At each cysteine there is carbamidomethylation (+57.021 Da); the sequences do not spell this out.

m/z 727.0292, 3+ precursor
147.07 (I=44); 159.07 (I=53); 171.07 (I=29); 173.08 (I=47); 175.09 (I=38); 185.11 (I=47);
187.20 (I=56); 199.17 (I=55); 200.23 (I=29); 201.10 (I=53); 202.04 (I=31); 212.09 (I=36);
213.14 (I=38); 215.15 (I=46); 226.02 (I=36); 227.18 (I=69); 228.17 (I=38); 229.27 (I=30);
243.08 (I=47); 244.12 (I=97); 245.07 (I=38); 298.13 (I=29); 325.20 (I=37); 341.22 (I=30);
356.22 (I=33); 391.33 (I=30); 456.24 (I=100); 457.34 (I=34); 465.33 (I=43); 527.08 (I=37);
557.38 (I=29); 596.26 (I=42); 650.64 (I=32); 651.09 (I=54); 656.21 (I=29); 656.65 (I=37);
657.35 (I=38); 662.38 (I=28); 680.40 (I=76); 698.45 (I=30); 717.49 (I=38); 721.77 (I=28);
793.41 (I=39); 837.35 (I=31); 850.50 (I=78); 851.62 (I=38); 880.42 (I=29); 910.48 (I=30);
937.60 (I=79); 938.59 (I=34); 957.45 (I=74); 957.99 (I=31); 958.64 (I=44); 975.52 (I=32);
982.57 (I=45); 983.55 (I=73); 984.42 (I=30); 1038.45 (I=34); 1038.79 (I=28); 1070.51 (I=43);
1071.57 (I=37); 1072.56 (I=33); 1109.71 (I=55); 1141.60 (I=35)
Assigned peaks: 147.07 (y(1)), 244.12 (y(2)), 391.33 (y(3)), 680.40 (y(6)), 793.41 (y(7)), 850.50 (y(8)), 937.60 (y(9)), 1038.45 (y(10)), 1109.71 (y(11)), 698.45 (y(19)^3+), 656.21 (b(6)), 957.45 (b(8)), 1070.51 (b(9)), 1141.60 (b(10)), 662.38 (y(6)-H2O), 880.42 (y(16)-H2O^2+ or y(16)-NH3^2+), 159.07 (immonium W), 851.62 (y(8) isotope), 938.59 (y(9) isotope), 1071.57 (b(9) isotope)
Suggested sequence: SNSNPRDWIATSGISTTFPK
Confidence: secure, 99%
Other contenders: none found
Elemental formula: C95H147N27O32
Share of listed intensity explained: 35%
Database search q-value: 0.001
Protein match: Transmembrane protease serine 11D (TMPRSS11D, O60235)
Organism: Homo sapiens
Observed mass: 2178.066 Da
Order not shown by the fragments: N2-R6, D7-W8, S15-T17

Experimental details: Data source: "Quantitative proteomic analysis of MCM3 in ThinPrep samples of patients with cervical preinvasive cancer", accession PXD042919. This sample is of Homo sapiens origin. Sample conditions: material: cervical cytology cells (ThinPrep liquid-based sample); method: Orbitrap Fusion, DDA. Digestion was done with trypsin. Fragments were measured at unit resolution, so match them within 0.5 m/z.